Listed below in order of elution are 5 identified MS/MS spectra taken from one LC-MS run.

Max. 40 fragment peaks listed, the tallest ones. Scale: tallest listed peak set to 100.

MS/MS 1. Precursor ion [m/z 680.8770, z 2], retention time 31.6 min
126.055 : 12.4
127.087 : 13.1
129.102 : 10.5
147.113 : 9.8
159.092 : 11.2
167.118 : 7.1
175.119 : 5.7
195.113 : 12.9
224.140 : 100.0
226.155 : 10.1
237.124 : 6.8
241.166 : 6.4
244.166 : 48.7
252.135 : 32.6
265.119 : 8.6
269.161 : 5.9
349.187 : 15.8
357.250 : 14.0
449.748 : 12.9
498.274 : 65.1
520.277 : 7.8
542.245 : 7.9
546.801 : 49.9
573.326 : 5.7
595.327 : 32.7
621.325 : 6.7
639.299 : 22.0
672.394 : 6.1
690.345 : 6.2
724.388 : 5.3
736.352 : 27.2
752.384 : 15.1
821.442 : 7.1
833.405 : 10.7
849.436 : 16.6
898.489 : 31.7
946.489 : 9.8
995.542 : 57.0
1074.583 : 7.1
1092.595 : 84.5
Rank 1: [Carbamyl]-KPPPPEVTDLPK
Confidence: 0.90
Other candidates: K[Carbamyl]PPPPEVTDLPK [0.05]
Localization is not certain.
Neutral mass: 1359.739 Da
Interpreted peaks (best match): 129.102: y(1)-18, 147.113: y(1), 167.118: PP-28 internal, 195.113: PP internal, 226.155: y(2)-18, 241.166: a(2), 244.166: y(2), 252.135: b(2)-17, 269.161: b(2), 349.187: b(3)-17, 357.250: y(3), 449.748: y(8)^2+, 498.274: y(9)^2+, 520.277: PPPEV internal, 542.245: PEVTD internal, 546.801: y(10)^2+, 573.326: y(5), 595.327: y(11)^2+, 621.325: PPPEVT internal, 639.299: PPEVTD internal, 672.394: y(6), 898.489: y(8), 995.542: y(9), 1074.583: y(10)-18, 1092.595: y(10)

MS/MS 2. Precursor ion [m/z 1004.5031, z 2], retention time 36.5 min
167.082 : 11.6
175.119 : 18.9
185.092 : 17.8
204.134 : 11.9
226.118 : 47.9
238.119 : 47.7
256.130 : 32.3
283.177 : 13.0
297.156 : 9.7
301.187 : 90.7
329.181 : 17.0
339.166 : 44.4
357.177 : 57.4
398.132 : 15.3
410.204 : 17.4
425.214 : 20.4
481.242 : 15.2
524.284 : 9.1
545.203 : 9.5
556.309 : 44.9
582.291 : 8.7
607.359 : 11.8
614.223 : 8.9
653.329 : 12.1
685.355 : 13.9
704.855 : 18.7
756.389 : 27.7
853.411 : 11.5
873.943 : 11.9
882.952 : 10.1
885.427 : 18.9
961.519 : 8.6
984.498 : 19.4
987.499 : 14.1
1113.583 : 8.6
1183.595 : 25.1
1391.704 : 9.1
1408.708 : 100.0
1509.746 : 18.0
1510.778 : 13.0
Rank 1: [Carbamyl]-SLPSATPQAQVEAEGPTPGK
Confidence: 0.99
Neutral mass: 2006.992 Da
Interpreted peaks: 167.082: PS-18 internal, 185.092: PS internal, 204.134: y(2), 226.118: b(2)-18, 238.119: PSA-18 internal, 256.130: PSA internal, 283.177: y(3)-18, 297.156: PQA internal, 301.187: y(3), 339.166: QVE-18 internal, 357.177: QVE internal, 410.204: b(4)-18, 425.214: PQAQ internal, 481.242: b(5)-18, 524.284: PQAQV internal, 556.309: y(6), 582.291: b(6)-18, 653.329: PQAQVE internal, 685.355: y(7), 704.855: y(14)^2+, 756.389: y(8), 873.943: y(18)-18^2+, 885.427: y(9), 984.498: y(10), 1183.595: y(12), 1408.708: y(14)

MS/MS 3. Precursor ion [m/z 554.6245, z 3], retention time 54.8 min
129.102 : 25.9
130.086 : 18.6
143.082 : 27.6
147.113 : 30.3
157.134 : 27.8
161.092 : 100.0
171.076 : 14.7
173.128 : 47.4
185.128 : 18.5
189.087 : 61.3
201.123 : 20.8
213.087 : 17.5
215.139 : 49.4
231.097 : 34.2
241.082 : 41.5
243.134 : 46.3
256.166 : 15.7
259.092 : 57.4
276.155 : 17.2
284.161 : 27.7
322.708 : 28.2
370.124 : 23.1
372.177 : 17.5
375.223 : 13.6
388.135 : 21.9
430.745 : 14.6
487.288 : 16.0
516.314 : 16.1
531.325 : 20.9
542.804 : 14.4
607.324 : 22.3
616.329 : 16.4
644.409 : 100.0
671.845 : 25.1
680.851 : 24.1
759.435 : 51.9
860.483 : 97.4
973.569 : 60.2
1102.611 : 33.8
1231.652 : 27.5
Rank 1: TSLEEELTDLRVEK
Confidence: 0.99
Neutral mass: 1660.852 Da
Interpreted peaks: 129.102: y(1)-18, 130.086: y(1)-17, 147.113: y(1), 161.092: a(2), 171.076: b(2)-18, 173.128: SL-28 internal, 189.087: b(2), 201.123: SL internal, 215.139: LT internal, 231.097: EE-28 internal, 241.082: EE-18 internal, 243.134: LE internal, 259.092: EE internal, 276.155: y(2), 284.161: b(3)-18, 322.708: y(5)^2+, 370.124: EEE-18 internal, 372.177: LEE internal, 375.223: y(3), 388.135: EEE internal, 430.745: y(7)^2+, 487.288: y(8)^2+, 531.325: y(4), 542.804: y(9)-18^2+, 607.324: y(10)-18^2+, 616.329: y(10)^2+, 644.409: y(5), 671.845: y(11)-18^2+, 680.851: y(11)^2+, 759.435: y(6), 860.483: y(7), 973.569: y(8), 1102.611: y(9), 1231.652: y(10)

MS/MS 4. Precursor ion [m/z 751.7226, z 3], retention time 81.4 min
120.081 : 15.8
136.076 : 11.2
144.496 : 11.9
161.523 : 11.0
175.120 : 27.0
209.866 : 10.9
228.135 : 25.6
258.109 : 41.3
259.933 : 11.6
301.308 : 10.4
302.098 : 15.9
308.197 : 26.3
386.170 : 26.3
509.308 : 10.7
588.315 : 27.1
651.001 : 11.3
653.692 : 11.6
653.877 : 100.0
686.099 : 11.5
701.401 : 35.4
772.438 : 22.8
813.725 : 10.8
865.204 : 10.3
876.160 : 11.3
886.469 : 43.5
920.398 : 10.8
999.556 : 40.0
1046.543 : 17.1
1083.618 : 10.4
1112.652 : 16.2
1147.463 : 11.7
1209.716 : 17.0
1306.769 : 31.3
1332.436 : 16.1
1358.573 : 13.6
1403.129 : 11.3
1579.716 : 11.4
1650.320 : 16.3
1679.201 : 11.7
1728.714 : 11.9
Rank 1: [Carbamyl]-DVQFDEGLPPILNALEVQGR
Confidence: 0.99
Neutral mass: 2252.146 Da
Interpreted peaks: 120.081: immonium F, 175.120: y(1), 228.135: VQ internal, 258.109: b(2), 302.098: DEG internal, 308.197: LPP internal, 386.170: b(3), 588.315: y(5), 653.877: y(12)^2+, 701.401: y(6), 772.438: y(7), 886.469: y(8), 999.556: y(9), 1112.652: y(10), 1209.716: y(11), 1306.769: y(12)

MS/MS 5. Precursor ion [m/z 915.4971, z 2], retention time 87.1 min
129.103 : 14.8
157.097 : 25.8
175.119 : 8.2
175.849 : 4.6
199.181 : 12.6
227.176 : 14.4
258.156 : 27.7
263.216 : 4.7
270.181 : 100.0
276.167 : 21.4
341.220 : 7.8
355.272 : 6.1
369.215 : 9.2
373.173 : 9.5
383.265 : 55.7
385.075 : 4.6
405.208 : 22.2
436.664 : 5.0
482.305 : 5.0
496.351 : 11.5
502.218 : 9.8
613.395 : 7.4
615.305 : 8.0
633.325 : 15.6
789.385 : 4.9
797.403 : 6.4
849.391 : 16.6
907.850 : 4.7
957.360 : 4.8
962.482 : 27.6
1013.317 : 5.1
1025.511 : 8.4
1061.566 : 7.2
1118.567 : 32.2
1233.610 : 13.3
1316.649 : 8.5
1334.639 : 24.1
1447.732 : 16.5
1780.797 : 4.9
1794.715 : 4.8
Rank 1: [Carbamyl]-LLIITDGVITDLDETR
Confidence: 0.99
Neutral mass: 1828.980 Da
Interpreted peaks: 129.103: a(1), 157.097: b(1), 175.119: y(1), 199.181: LI-28 internal, 227.176: LI internal, 258.156: y(2)-18, 270.181: b(2), 276.167: y(2), 355.272: a(3), 373.173: TDGV internal, 383.265: b(3), 405.208: y(3), 496.351: b(4), 502.218: y(4)-18, 615.305: y(5)-18, 633.325: y(5), 849.391: y(7), 962.482: y(8), 1118.567: y(10), 1233.610: y(11), 1316.649: y(12)-18, 1334.639: y(12), 1447.732: y(13)

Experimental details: Organism(s): Homo sapiens. Sample conditions: clinical group: histologically normal; time: adult; material: monocytes; extract: basic reversed-phase peptide fractionation; method: basic reversed-phase fractionation, LTQ Orbitrap Elite; fraction: 23. Fragment ions were generated by HCD.